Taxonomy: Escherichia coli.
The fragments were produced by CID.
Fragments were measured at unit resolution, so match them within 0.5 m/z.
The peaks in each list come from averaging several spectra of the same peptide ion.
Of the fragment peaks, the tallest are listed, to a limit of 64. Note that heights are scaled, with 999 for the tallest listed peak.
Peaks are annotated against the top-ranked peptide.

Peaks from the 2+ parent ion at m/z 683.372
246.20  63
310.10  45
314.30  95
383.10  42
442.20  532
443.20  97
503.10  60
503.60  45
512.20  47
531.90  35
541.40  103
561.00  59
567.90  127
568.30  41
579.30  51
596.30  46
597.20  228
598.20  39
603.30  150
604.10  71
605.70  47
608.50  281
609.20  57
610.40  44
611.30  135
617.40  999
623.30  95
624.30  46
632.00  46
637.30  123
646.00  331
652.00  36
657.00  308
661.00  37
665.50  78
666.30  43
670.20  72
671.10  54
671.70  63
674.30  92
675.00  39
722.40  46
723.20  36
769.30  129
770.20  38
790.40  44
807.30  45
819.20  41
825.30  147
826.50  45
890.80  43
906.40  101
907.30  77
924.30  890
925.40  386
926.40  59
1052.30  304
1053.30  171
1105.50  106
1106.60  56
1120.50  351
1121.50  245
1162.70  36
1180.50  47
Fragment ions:
ion	m/z
y(3) +IGG	246.20
y(5) +PV	442.20
y(6) +V	541.40
y(7) +E	670.20
y(8) +V	769.30
y(11) +PGE	1052.30
y(12) +Q	1180.50
b(3) +GKQ	314.30
b(6) +PGE	597.20
b(8) +VE	825.30
b(9) +V	924.30
b(11) +PV	1120.50
b(12)(2+) +I	617.40
b(6)-H2O	579.30
b(8)-H2O	807.30
b(9)-H2O	906.40
a(4)	383.10
b(13)(2+) or y(13)-H2O(2+)	646.00
prec-H2O(2+)	674.30
y(5) isotope	443.20
b(6) isotope	598.20
y(8) isotope	770.20
b(9) isotope	925.40
y(11) isotope	1053.30
b(11) isotope	1121.50
Call: GKQPGEVEVPVIGG 99%
Elemental formula: C60H100N16O20 | Calculated mass: 1364.7300 Da | Bond coverage: 8 of 13 | Protein: Malate dehydrogenase (mdh, P61889) | Order taken from the database: G1-K2, P4-E6, P10-V11